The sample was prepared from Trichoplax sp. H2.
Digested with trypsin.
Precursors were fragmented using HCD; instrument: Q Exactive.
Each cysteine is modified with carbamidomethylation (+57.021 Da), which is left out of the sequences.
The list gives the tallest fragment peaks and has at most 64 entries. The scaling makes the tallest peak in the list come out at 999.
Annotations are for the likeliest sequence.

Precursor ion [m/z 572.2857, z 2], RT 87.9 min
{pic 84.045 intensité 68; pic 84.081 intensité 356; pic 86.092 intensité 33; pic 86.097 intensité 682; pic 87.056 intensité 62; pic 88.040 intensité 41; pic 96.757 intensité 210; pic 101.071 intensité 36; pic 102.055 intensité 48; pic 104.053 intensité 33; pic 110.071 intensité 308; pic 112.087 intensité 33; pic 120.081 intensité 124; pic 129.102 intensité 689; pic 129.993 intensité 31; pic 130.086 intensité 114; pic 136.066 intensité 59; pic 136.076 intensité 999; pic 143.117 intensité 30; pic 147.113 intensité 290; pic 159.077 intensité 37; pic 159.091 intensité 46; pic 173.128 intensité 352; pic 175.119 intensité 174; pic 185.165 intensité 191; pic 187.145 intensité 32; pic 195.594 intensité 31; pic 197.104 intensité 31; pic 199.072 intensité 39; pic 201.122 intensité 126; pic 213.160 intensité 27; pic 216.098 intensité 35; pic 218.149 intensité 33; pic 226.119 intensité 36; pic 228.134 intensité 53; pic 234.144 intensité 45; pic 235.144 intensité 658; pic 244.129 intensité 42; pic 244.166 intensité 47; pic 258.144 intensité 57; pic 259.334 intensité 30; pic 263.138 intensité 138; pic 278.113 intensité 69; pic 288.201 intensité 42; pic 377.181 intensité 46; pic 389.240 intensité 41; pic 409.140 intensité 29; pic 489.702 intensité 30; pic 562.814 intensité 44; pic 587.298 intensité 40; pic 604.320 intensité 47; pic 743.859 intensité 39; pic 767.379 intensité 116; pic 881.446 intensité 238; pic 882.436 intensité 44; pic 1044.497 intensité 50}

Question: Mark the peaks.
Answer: {"147.113": "y1", "389.240": "y3", "604.320": "y5", "767.379": "y6", "881.446": "y7", "1044.497": "y8", "263.138": "b2", "377.181": "b3", "129.102": "y1-H2O", "130.086": "y1-NH3", "258.144": "y2-H2O", "587.298": "y5-NH3", "235.144": "a2", "216.098": "internal-NT", "278.113": "internal-YN", "84.045": "imm(E-H2O)", "84.081": "imm(K-NH3)", "86.097": "imm(L/I)", "87.056": "imm(N)", "102.055": "imm(E)", "136.076": "imm(Y)"}

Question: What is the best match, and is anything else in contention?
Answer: VYNYNTLEK 0.99

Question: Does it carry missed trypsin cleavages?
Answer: None present.

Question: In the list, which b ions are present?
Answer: b2 and b3.

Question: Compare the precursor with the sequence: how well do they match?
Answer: The calculated m/z comes out at 572.2877, for an error of -3.4 ppm.

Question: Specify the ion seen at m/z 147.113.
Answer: For m/z 147.113, the assignment is y1: the last residue (K), charge 1+.